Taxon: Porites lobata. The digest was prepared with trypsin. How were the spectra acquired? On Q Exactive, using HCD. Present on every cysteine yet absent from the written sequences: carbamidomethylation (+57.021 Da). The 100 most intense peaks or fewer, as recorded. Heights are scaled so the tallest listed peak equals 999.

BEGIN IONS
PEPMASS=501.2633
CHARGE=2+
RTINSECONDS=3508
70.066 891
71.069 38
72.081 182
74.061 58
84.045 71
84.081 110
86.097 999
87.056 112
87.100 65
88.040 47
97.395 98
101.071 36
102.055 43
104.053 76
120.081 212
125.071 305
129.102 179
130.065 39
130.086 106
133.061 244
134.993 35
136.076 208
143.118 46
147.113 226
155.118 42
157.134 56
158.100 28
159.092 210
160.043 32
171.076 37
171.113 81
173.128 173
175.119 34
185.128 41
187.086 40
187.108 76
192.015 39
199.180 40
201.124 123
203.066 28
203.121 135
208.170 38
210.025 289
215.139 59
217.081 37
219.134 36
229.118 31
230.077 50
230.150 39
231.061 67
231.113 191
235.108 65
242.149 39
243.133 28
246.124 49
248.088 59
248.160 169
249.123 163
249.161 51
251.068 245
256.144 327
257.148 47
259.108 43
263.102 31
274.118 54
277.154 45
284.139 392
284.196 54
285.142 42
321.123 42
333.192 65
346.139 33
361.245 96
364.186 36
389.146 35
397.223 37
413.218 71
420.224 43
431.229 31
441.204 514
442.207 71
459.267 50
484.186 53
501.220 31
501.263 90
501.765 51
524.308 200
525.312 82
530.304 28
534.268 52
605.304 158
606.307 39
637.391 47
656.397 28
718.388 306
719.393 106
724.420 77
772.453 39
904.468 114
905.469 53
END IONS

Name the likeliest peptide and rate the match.
* PWLANSWK (prob. 0.99)

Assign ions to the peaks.
86.097 [L/I immonium], 70.066 [P immonium], 284.139 [b_2], 256.144 [a_2], 718.388 [y_6], 147.113 [y_1], 159.092 [W immonium], 129.102 [y_1-18], 605.304 [y_5], 904.468 [y_7], 87.056 [N immonium], 84.081 [K-17 immonium], 130.086 [y_1-17], 719.393 [y_6 isotope], 501.263 [precursor^2], 87.100 [L/I immonium isotope], 333.192 [y_2], 905.469 [y_7 isotope], 534.268 [y_4], 501.765 [precursor^2 isotope], 257.148 [a_2 isotope], 420.224 [y_3], 285.142 [b_2 isotope], 606.307 [y_5 isotope], 71.069 [P immonium isotope], 397.223 [b_3]